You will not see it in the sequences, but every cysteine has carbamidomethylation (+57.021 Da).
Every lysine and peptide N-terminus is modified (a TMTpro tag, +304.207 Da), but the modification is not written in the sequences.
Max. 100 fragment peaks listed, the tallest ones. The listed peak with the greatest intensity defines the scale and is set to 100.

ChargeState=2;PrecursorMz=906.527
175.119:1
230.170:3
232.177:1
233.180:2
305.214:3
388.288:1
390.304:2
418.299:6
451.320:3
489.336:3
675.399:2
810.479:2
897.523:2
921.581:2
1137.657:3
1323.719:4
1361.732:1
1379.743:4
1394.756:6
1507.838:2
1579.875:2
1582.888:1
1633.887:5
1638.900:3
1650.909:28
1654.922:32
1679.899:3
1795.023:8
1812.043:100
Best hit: LAGESESNLRK - probable, 90%
Mods: only the fixed ones
Molecular formula: C65[13C]14H136N18[15N]4O25
Calculated mass: 1811.0398 Da
Cleavages seen: 5 of 10
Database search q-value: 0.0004
Measured neutral mass: 1811.039 Da
Stretches of unproven order: G3-E4, S5-E6, S7-R10
Peaks accounted for: 1812.043 -> p, 1394.756 -> y10, 418.299 -> b1, 1323.719 -> y9, 1137.657 -> y7, 305.214 -> intact tag, 451.320 -> y1, 489.336 -> b2, 921.581 -> y5, 897.523 -> p-H2O++, 390.304 -> a1, 675.399 -> b4, 1361.732 -> b10

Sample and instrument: In terms of species, the sample is from Python bivittatus. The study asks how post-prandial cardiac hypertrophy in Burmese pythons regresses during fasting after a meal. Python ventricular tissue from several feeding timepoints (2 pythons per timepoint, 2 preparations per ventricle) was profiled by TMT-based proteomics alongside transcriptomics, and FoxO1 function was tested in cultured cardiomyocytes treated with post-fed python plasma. Conditions of this sample: material: heart ventricle tissue; mixed: pooled feeding timepoints (TMT multiplex). For digestion, trypsin was used. The instrument used was Q Exactive HF-X. Multiply charged fragments may be listed at their singly charged m/z, since the data were charge-deconvoluted.